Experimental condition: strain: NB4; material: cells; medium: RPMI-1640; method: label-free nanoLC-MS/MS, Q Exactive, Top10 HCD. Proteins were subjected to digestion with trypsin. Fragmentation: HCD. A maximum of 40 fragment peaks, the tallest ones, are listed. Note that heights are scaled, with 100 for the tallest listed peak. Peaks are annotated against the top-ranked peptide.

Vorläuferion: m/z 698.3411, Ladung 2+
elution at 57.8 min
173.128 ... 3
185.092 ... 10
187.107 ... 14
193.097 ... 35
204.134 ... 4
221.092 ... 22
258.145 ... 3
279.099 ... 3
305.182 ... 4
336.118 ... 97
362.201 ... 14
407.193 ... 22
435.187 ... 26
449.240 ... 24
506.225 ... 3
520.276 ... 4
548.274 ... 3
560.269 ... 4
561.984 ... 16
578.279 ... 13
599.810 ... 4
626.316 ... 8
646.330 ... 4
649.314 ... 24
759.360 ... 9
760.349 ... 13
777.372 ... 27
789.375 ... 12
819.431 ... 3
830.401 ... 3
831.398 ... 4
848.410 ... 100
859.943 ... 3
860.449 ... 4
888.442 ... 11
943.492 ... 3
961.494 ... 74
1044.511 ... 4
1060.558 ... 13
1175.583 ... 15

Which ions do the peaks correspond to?
y2-NH3 = 187.107, a2 = 193.097, y2 = 204.134, b2 = 221.092, internal-YD = 279.099, y3 = 305.182, b3 = 336.118, y4 = 362.201, a4 = 407.193, b4 = 435.187, y5 = 449.240, a5 = 520.276, b5 = 548.274, y6-H2O = 560.269, y6 = 578.279, y7 = 649.314, y8-H2O = 759.360, y8-NH3 = 760.349, y8 = 777.372, y9-H2O = 830.401, y9 = 848.410, y10-H2O = 943.492, y10 = 961.494, y11 = 1060.558, y12 = 1175.583

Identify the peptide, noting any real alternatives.
GYDVIAQAQ(deam)SGTGK
Chance of being right: 99%